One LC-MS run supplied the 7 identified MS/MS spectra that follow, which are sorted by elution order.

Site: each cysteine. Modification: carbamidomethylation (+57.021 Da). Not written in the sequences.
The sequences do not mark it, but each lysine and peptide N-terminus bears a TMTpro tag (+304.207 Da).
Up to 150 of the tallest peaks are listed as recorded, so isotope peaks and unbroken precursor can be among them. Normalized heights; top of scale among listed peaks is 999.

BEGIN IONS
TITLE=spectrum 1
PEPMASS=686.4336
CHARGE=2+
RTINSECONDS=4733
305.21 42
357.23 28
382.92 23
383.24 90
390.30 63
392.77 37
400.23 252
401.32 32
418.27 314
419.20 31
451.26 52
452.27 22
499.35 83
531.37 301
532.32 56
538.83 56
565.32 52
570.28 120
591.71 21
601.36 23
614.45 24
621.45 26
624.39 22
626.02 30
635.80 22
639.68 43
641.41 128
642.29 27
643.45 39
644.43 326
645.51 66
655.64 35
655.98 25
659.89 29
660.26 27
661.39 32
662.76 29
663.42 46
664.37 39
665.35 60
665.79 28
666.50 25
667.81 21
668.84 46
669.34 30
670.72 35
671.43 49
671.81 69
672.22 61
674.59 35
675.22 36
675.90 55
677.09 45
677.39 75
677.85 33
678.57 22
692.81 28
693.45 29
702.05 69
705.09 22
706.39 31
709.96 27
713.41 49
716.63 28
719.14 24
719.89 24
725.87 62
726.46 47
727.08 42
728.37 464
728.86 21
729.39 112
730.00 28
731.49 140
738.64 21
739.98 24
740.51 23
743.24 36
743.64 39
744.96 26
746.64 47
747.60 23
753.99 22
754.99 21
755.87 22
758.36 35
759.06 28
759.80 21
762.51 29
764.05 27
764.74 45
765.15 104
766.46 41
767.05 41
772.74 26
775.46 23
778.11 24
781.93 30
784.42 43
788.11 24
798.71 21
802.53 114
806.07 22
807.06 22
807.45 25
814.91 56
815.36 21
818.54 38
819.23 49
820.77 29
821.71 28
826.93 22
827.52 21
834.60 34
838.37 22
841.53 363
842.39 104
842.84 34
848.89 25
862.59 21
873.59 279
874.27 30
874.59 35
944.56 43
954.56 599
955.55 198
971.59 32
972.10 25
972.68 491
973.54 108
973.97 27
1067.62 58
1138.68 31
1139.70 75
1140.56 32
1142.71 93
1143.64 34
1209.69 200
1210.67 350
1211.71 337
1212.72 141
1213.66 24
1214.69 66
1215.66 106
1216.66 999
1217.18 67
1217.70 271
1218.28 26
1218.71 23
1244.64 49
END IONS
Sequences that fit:
* LLLSAAVPAGR | 0.99
Calculated mass: 1370.8570 Da
Observed mass: 1370.853 Da
Order not fixed by the main ion series: P8-R11
Identified fragments:
m/z 400.23: y4
m/z 499.35: y5
m/z 570.28: y6
m/z 641.41: y7
m/z 728.37: y8
m/z 841.53: y9
m/z 954.56: y10
m/z 418.27: b1
m/z 531.37: b2
m/z 644.43: b3
m/z 731.49: b4
m/z 802.53: b5
m/z 873.59: b6
m/z 972.68: b7
m/z 383.24: y4-NH3
m/z 624.39: y7-NH3
m/z 390.30: a1
m/z 401.32: y4 isotope
m/z 419.20: b1 isotope
m/z 532.32: b2 isotope
m/z 642.29: y7 isotope
m/z 645.51: b3 isotope
m/z 842.39: y9 isotope
m/z 955.55: y10 isotope
m/z 973.54: b7 isotope

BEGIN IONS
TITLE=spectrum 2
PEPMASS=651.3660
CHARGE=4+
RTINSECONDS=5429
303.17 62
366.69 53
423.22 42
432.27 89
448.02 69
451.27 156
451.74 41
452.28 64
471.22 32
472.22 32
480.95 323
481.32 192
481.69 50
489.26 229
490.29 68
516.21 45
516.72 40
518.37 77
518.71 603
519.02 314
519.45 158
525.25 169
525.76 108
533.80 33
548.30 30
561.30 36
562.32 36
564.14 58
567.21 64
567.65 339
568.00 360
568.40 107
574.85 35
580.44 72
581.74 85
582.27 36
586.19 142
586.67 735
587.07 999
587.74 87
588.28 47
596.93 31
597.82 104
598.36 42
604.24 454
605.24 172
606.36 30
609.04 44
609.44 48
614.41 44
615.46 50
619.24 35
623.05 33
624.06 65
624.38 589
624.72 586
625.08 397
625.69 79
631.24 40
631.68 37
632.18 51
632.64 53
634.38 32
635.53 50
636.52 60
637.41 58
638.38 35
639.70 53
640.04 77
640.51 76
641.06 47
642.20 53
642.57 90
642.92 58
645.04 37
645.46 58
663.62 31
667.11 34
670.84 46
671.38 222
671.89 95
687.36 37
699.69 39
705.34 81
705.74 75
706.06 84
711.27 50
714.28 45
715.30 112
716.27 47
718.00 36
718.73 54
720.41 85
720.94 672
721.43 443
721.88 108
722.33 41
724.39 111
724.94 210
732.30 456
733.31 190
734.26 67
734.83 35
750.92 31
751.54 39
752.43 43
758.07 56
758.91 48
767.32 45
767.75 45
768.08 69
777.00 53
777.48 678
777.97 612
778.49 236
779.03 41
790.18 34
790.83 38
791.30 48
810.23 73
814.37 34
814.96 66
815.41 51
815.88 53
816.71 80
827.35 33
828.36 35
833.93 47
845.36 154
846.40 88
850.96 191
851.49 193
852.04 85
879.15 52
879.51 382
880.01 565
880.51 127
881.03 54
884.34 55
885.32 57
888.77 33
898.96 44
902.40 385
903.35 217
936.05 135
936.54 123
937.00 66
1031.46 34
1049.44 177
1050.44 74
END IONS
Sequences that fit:
* KVEGTAFVIFGIQDGEQR | 0.99
Calculated mass: 2601.4412 Da
Observed mass: 2601.435 Da
Order not fixed by the main ion series: K1-A6, Q17-R18
Identified fragments:
m/z 303.17: y2
m/z 432.27: y3
m/z 489.26: y4
m/z 604.24: y5
m/z 732.30: y6
m/z 845.36: y7
m/z 902.40: y8
m/z 1049.44: y9
m/z 525.25: y9++
m/z 581.74: y10++
m/z 705.34: y12++
m/z 597.82: b6++
m/z 671.38: b7++
m/z 720.94: b8++
m/z 777.48: b9++
m/z 851.49: b10++
m/z 880.01: b11++
m/z 936.05: b12++
m/z 586.19: y5-H2O
m/z 715.30: y6-NH3
m/z 490.29: y4 isotope
m/z 605.24: y5 isotope
m/z 716.27: y6-NH3 isotope
m/z 733.31: y6 isotope
m/z 846.40: y7 isotope
m/z 903.35: y8 isotope
m/z 1050.44: y9 isotope

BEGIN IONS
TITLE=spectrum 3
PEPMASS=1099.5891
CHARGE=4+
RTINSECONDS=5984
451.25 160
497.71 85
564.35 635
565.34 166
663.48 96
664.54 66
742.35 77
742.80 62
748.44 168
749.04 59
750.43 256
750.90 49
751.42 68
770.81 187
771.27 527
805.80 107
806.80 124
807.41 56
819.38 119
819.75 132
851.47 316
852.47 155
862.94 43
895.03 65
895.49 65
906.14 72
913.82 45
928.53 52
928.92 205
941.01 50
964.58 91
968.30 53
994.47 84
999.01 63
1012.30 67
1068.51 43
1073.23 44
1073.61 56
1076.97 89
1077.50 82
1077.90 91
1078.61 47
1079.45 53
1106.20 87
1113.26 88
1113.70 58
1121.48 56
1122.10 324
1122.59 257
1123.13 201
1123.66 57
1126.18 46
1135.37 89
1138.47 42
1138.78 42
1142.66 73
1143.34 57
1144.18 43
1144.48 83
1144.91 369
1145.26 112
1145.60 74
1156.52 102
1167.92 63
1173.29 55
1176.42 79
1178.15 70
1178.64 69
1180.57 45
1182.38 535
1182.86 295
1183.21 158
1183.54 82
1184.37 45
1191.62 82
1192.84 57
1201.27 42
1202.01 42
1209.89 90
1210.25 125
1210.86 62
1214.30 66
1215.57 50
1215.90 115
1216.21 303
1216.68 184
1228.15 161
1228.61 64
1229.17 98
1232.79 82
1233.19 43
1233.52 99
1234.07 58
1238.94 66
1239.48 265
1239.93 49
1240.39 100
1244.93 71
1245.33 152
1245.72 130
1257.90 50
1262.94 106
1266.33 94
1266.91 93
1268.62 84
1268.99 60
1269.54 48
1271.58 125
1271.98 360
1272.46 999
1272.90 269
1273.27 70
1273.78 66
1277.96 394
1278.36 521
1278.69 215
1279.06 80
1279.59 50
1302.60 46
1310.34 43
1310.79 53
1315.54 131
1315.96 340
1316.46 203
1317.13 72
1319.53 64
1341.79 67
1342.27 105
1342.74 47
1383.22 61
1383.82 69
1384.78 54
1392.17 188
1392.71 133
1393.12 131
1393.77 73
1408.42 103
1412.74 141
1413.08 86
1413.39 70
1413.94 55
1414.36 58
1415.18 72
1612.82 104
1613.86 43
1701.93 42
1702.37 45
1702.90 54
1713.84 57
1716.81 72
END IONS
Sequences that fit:
* SSRPFDLTLCELSKPDQVTPNCNYLTSVIK | 0.90
Calculated mass: 4394.3436 Da
Observed mass: 4394.327 Da
Order not fixed by the main ion series: S1-D6, L7-E11, L12-K14, P15-D16, Q17-V18, P20-Y24
Identified fragments:
m/z 451.25: y1
m/z 564.35: y2
m/z 663.48: y3
m/z 750.43: y4
m/z 851.47: y5
m/z 964.58: y6
m/z 1612.82: y11
m/z 1713.84: y12
m/z 1076.97: y16++
m/z 994.47: b6
m/z 497.71: b6++
m/z 805.80: b11++
m/z 1122.10: b14++
m/z 1228.15: b16++
m/z 819.38: b16+++
m/z 1341.79: b18++
m/z 1392.17: b19++
m/z 1144.91: b24+++
m/z 1182.38: b25+++
m/z 1216.21: b26+++
m/z 1278.36: b28+++
m/z 1315.96: b29+++
m/z 1191.62: b8-NH3
m/z 565.34: y2 isotope
m/z 852.47: y5 isotope
m/z 1613.86: y11 isotope

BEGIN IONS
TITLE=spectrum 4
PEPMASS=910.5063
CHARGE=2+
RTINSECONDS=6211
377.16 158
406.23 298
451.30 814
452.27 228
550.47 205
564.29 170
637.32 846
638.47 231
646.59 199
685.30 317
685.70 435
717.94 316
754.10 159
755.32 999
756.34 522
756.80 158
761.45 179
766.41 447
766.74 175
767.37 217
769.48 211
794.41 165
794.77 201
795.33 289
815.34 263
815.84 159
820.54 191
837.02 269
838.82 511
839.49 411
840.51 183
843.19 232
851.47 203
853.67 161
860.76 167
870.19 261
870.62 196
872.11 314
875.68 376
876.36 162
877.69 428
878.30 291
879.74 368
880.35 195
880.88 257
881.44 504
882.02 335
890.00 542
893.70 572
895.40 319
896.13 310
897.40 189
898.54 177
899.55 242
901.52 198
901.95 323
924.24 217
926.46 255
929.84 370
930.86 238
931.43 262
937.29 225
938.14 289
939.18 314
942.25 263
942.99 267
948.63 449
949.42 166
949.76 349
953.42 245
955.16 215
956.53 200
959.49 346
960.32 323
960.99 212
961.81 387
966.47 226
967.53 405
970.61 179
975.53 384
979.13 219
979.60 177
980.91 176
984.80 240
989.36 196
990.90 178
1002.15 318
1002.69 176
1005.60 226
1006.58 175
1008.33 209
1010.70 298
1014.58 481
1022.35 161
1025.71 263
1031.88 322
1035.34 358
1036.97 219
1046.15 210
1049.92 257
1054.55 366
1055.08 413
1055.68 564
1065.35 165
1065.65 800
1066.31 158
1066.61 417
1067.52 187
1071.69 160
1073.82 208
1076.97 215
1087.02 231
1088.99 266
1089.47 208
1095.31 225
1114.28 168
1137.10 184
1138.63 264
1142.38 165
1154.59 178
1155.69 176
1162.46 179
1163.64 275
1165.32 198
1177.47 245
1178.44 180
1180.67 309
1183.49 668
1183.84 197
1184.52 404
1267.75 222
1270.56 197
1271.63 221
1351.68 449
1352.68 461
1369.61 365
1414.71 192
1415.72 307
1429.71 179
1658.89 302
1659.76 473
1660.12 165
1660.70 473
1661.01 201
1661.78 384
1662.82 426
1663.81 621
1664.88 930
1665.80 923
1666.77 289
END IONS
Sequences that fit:
* TFSDWLESVK | 0.99
Calculated mass: 1819.0013 Da
Observed mass: 1818.998 Da
Order not fixed by the main ion series: W5-L6
Identified fragments:
m/z 451.30: y1
m/z 550.47: y2
m/z 637.32: y3
m/z 766.41: y4
m/z 1065.65: y6
m/z 1180.67: y7
m/z 1267.75: y8
m/z 1414.71: y9
m/z 406.23: b1
m/z 755.32: b4
m/z 1054.55: b6
m/z 1183.49: b7
m/z 1270.56: b8
m/z 1369.61: b9
m/z 1351.68: b9-H2O
m/z 901.52: precursor-H2O++
m/z 452.27: y1 isotope
m/z 638.47: y3 isotope
m/z 756.34: b4 isotope
m/z 1352.68: b9-H2O isotope

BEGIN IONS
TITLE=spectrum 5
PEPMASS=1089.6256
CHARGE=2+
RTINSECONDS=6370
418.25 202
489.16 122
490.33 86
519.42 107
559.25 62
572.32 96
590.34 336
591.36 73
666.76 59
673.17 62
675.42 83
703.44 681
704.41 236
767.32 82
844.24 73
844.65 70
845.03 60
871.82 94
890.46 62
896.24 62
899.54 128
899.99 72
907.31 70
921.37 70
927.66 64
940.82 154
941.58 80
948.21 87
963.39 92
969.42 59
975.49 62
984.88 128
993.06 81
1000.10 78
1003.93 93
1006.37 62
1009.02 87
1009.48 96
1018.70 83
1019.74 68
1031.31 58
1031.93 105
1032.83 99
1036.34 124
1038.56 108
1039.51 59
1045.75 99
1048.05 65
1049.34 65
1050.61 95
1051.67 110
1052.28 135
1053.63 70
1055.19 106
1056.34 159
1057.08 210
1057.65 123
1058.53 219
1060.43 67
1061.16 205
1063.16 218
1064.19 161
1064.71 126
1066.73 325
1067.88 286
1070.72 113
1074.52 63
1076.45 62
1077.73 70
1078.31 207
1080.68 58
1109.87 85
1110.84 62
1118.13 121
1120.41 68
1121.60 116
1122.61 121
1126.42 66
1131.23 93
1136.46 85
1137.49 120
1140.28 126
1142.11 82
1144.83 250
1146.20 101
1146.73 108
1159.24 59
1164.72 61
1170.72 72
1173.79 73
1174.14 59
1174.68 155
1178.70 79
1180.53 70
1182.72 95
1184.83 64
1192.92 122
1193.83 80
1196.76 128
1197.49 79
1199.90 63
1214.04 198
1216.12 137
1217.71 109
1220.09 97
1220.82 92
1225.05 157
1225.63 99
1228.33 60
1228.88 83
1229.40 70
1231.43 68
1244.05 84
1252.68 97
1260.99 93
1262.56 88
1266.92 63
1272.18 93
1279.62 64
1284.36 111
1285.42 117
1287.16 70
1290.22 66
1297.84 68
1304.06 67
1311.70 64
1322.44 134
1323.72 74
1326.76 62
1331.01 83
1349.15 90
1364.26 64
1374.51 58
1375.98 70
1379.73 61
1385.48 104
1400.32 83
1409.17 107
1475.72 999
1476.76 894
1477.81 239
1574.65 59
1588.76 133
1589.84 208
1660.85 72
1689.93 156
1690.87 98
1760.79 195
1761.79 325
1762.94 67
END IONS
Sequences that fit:
* ITALPTGVLQIYDVSQR | 0.99
Calculated mass: 2177.2381 Da
Observed mass: 2177.237 Da
Order not fixed by the main ion series: P5-V8, Q10-I11, Y12-D13, V14-R17
Identified fragments:
m/z 489.16: y4
m/z 767.32: y6
m/z 1121.60: y9
m/z 1475.72: y13
m/z 1588.76: y14
m/z 1760.79: y16
m/z 418.25: b1
m/z 519.42: b2
m/z 590.34: b3
m/z 703.44: b4
m/z 1057.65: b8
m/z 1170.72: b9
m/z 1689.93: b13
m/z 572.32: b3-H2O
m/z 675.42: a4
m/z 1080.68: precursor-H2O++
m/z 591.36: b3 isotope
m/z 704.41: b4 isotope
m/z 1476.76: y13 isotope
m/z 1690.87: b13 isotope

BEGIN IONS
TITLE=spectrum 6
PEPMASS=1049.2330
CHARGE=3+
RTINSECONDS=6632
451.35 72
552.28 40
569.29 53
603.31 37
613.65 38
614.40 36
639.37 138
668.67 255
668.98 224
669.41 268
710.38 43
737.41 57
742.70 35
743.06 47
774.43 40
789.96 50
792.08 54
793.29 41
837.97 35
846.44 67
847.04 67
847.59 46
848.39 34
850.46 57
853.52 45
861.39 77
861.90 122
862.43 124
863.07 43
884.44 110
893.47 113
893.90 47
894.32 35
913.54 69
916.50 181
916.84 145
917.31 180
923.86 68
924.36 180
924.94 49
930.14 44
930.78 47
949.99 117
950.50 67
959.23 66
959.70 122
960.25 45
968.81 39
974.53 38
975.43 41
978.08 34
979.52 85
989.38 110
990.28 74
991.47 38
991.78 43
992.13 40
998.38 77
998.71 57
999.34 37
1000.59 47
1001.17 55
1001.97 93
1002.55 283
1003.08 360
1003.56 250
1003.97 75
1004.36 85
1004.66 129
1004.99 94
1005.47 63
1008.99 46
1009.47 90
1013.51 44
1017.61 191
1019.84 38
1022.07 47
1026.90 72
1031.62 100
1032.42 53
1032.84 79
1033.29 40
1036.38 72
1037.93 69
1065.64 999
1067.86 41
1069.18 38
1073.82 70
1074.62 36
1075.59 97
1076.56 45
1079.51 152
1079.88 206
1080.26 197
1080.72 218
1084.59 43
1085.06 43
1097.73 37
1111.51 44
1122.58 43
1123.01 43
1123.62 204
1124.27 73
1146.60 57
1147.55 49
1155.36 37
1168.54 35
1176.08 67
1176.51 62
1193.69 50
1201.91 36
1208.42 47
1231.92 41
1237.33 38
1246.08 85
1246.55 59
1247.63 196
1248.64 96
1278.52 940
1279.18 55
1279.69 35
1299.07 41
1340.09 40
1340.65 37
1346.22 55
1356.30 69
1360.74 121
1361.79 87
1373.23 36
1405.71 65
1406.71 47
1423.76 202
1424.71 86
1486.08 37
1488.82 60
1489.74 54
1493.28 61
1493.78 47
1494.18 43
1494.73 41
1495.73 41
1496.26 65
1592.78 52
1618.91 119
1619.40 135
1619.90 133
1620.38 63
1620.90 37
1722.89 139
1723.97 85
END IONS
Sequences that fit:
* TYPALETLTEPHQLTATLSCVIGVAR | 0.99
Calculated mass: 3144.6814 Da
Observed mass: 3144.677 Da
Order not fixed by the main ion series: T1-Y2, P3-A4, T7-L8, T9-E10, P11-H12, V21-R26
Identified fragments:
m/z 614.40: y6
m/z 774.43: y7
m/z 861.39: y8
m/z 974.53: y9
m/z 1075.59: y10
m/z 1146.60: y11
m/z 1247.63: y12
m/z 1360.74: y13
m/z 1488.82: y14
m/z 1722.89: y16
m/z 862.43: y16++
m/z 569.29: b2
m/z 737.41: b4
m/z 850.46: b5
m/z 979.52: b6
m/z 1193.69: b8
m/z 1423.76: b10
m/z 893.47: b13++
m/z 949.99: b14++
m/z 1405.71: b10-H2O
m/z 884.44: b13-H2O++
m/z 1076.56: y10 isotope
m/z 1147.55: y11 isotope
m/z 1248.64: y12 isotope
m/z 1361.79: y13 isotope
m/z 1406.71: b10-H2O isotope
m/z 1424.71: b10 isotope
m/z 1489.74: y14 isotope
m/z 1723.97: y16 isotope

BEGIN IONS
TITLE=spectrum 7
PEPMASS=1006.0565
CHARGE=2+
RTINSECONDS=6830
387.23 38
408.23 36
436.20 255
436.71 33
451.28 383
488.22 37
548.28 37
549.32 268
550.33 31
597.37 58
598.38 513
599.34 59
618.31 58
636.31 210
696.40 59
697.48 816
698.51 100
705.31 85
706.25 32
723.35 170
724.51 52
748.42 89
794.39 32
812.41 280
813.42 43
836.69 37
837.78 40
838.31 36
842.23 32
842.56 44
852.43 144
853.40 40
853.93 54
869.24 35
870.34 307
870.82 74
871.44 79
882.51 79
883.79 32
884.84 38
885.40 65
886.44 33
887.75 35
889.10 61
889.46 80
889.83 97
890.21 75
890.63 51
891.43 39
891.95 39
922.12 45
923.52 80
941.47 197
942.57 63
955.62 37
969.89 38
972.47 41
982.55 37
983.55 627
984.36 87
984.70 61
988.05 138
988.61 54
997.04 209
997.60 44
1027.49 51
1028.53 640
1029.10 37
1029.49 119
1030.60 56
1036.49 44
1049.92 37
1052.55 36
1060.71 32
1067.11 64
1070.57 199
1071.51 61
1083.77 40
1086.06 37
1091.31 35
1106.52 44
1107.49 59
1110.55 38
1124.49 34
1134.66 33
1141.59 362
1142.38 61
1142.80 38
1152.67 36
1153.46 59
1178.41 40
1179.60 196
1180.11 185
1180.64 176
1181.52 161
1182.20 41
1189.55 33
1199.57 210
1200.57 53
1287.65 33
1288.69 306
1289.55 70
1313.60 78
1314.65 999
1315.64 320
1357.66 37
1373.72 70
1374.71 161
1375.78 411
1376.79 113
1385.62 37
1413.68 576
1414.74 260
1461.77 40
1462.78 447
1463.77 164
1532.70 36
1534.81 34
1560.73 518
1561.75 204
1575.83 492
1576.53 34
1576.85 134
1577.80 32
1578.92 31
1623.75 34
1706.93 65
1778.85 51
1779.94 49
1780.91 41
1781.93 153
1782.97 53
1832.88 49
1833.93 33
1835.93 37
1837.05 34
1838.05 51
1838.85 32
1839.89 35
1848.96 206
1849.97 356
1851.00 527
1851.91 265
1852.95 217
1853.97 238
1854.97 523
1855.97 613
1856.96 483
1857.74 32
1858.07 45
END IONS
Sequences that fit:
* MLSSFLSEDVFK | 0.99
Calculated mass: 2010.0993 Da
Protein match: Aminopeptidase (ANPEP, F6VKN1)
Protein positions: 485-496
Observed mass: 2010.098 Da
Order not fixed by the main ion series: none
Identified fragments:
m/z 451.28: y1
m/z 598.38: y2
m/z 697.48: y3
m/z 812.41: y4
m/z 941.47: y5
m/z 1028.53: y6
m/z 1141.59: y7
m/z 1288.69: y8
m/z 1375.78: y9
m/z 1462.78: y10
m/z 1575.83: y11
m/z 436.20: b1
m/z 549.32: b2
m/z 636.31: b3
m/z 723.35: b4
m/z 870.34: b5
m/z 983.55: b6
m/z 1070.57: b7
m/z 1199.57: b8
m/z 1314.65: b9
m/z 1413.68: b10
m/z 1560.73: b11
m/z 923.52: y5-H2O
m/z 1357.66: y9-H2O
m/z 618.31: b3-H2O
m/z 705.31: b4-H2O
m/z 852.43: b5-H2O
m/z 1052.55: b7-H2O
m/z 408.23: a1
m/z 997.04: precursor-H2O++
m/z 550.33: b2 isotope
m/z 599.34: y2 isotope
m/z 698.51: y3 isotope
m/z 706.25: b4-H2O isotope
m/z 724.51: b4 isotope
m/z 813.42: y4 isotope
m/z 853.40: b5-H2O isotope
m/z 942.57: y5 isotope
m/z 984.36: b6 isotope
m/z 1071.51: b7 isotope
m/z 1200.57: b8 isotope
m/z 1289.55: y8 isotope
m/z 1315.64: b9 isotope
m/z 1376.79: y9 isotope
m/z 1414.74: b10 isotope
m/z 1463.77: y10 isotope
m/z 1561.75: b11 isotope

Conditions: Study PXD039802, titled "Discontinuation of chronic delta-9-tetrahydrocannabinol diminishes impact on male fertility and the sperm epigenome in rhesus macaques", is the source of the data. Sample organism: Macaca mulatta. The sample: run type: fraction series; material: seminal fluid; mixed conditions: pre-THC, moderate THC, heavy THC and post-discontinuation samples plus pooled reference. The digestion used trypsin. Source instrument: Orbitrap Fusion. The fragment scans are low resolution (about ±0.5 m/z).